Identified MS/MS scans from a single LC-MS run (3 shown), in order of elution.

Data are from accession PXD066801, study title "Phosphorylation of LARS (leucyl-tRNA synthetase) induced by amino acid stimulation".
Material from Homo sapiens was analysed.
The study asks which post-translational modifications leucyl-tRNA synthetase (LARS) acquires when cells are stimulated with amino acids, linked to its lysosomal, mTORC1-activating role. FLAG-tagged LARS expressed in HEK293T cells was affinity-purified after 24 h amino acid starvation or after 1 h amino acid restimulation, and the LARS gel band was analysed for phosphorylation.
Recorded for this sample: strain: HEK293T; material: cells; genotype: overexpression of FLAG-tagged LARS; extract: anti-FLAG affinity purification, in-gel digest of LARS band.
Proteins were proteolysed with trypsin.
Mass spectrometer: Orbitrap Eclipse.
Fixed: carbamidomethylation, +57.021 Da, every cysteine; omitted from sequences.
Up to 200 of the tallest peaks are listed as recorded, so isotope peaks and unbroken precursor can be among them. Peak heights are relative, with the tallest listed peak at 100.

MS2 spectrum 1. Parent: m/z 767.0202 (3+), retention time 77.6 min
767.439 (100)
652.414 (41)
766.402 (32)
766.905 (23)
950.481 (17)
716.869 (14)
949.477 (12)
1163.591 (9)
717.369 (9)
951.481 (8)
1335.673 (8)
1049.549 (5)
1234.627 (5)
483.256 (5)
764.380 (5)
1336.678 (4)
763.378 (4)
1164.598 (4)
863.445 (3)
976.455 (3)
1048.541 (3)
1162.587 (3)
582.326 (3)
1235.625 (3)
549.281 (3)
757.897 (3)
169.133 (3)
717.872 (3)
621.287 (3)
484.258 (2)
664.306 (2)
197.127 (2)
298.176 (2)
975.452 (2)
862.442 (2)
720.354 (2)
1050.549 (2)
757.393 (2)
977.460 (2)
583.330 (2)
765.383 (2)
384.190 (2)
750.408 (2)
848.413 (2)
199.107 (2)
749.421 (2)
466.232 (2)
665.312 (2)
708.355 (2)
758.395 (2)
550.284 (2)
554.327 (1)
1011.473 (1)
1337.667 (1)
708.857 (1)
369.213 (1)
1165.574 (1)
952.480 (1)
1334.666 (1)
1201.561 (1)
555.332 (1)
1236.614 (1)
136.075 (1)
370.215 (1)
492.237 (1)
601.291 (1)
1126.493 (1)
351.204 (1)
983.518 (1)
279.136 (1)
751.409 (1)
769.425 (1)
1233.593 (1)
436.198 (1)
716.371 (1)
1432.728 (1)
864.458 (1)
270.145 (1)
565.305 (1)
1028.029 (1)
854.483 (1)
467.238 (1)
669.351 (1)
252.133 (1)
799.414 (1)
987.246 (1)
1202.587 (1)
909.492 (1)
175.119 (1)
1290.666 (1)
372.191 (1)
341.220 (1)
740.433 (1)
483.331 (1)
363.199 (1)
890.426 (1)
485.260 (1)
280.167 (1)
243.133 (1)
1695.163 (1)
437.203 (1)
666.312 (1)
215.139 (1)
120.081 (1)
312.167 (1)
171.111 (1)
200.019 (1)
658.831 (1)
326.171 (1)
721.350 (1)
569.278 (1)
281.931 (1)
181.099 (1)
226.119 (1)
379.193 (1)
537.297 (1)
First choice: QITAQAWDGTTDYQVEETSR (90%)
Share of listed intensity explained: 3%
Backbone bonds with an ion: 9 of 19
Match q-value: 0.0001
Peak identities: 175.119 -> y(1) +R, 363.199 -> y(3) +TS, 492.237 -> y(4) +E, 621.287 -> y(5) +E, 720.354 -> y(6) +V, 848.413 -> y(7) +Q, 1011.473 -> y(8) +Y, 1126.493 -> y(9) +D, 799.414 -> b(7), 326.171 -> b(3)-NH3, 136.075 -> immonium Y
Further peaks fit a co-eluting peptide: VPTANVSVVDLTCR, 2+, precursor 765.90. Ions: 197.127 -> b(2), 298.176 -> b(3), 369.213 -> b(4), 436.198 -> y(3), 483.256 -> b(5), 549.281 -> y(4), 582.326 -> b(6), 664.306 -> y(5), 763.378 -> y(6), 862.442 -> y(7), 949.477 -> y(8), 1048.541 -> y(9), 1162.587 -> y(10)

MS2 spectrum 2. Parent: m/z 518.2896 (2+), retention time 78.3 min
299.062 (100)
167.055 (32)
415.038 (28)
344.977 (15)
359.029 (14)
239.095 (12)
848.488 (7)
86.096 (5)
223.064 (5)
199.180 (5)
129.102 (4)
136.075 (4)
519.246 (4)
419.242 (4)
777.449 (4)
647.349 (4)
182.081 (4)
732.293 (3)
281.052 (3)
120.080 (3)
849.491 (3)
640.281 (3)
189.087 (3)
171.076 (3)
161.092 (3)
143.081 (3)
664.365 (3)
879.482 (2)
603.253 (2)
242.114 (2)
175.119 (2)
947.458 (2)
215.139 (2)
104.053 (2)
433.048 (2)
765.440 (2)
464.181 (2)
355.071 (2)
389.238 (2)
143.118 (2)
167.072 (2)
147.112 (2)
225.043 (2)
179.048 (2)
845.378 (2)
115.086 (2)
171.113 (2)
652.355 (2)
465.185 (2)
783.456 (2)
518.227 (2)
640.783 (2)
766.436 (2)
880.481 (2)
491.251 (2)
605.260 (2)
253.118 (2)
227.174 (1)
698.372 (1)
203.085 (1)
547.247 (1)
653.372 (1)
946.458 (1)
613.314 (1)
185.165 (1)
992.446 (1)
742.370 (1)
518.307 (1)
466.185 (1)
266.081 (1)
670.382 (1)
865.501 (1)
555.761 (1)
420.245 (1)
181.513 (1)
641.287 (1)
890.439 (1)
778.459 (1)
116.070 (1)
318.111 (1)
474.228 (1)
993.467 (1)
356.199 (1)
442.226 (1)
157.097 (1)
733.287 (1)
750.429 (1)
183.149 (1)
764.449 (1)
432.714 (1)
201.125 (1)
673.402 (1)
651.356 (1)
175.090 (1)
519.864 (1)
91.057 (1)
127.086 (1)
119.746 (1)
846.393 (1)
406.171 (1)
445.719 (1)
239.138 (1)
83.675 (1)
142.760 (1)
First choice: GVDLYVLEK (90%)
Share of listed intensity explained: 6%
Backbone bonds with an ion: 4 of 8
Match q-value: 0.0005
Peak identities: 147.112 -> y(1) +K, 389.238 -> y(3) +LE, 764.449 -> y(6) +LYV, 879.482 -> y(7) +D, 157.097 -> b(2) +GV, 129.102 -> a(2), 86.096 -> immonium L/I, 136.075 -> immonium Y, 880.481 -> y(7) isotope

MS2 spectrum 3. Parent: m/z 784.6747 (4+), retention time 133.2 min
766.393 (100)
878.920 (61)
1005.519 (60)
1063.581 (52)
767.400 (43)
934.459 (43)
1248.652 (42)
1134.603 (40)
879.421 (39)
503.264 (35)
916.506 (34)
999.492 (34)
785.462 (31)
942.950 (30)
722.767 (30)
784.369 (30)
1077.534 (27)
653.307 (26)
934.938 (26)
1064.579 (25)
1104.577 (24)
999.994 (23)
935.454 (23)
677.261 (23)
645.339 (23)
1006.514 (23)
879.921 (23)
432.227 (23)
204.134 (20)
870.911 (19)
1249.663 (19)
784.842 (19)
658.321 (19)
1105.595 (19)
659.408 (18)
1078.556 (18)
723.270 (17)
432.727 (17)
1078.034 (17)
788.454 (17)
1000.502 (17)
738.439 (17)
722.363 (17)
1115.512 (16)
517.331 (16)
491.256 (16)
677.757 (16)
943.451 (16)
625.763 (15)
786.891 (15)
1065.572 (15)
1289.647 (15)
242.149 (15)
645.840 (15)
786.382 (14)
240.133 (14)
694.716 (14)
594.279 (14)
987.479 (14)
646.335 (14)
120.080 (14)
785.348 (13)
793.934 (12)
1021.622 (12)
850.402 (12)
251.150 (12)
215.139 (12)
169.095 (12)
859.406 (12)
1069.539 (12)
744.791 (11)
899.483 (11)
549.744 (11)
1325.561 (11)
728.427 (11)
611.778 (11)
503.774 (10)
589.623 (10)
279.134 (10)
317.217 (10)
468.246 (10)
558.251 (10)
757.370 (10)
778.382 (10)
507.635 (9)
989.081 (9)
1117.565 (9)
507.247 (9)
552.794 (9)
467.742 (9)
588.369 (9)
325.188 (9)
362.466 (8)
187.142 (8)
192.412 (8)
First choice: LTLDLTVLLGVLQGQQQSLQQGAHSTGSSR (90%)
Share of listed intensity explained: 25%
Backbone bonds with an ion: 14 of 29
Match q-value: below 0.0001
Peak identities: 507.247 -> y(5), 594.279 -> y(6) +S, 859.406 -> y(9) +GAH, 987.479 -> y(10) +Q, 1115.512 -> y(11) +Q, 658.321 -> y(13) 2+ +SL, 722.363 -> y(14) 2+ +Q, 786.382 -> y(15) 2+ +Q, 850.402 -> y(16) 2+ +Q, 878.920 -> y(17) 2+ +G, 942.950 -> y(18) 2+ +Q, 999.492 -> y(19) 2+ +L, 1077.534 -> y(21) 2+ +GV, 215.139 -> b(2) +LT, 549.744 -> y(11)-NH3 2+, 738.439 -> b(7)-H2O, 1021.622 -> b(10)-H2O, 187.142 -> a(2), 879.421 -> y(17) 2+ isotope, 879.921 -> y(17) 2+ 2nd isotope, 943.451 -> y(18) 2+ isotope, 999.994 -> y(19) 2+ isotope, 1000.502 -> y(19) 2+ 2nd isotope, 1078.034 -> y(21) 2+ isotope
Further peaks fit a co-eluting peptide: HLVMGDIPAAVNAFQEAASLLGK, 3+, precursor 784.75. Ions: 204.134 -> y(2), 251.150 -> b(2), 317.217 -> y(3), 517.331 -> y(5), 588.369 -> y(6), 653.307 -> b(6), 659.408 -> y(7), 766.393 -> b(7), 788.454 -> y(8), 916.506 -> y(9), 1005.519 -> b(10), 1063.581 -> y(10), 1248.652 -> y(12)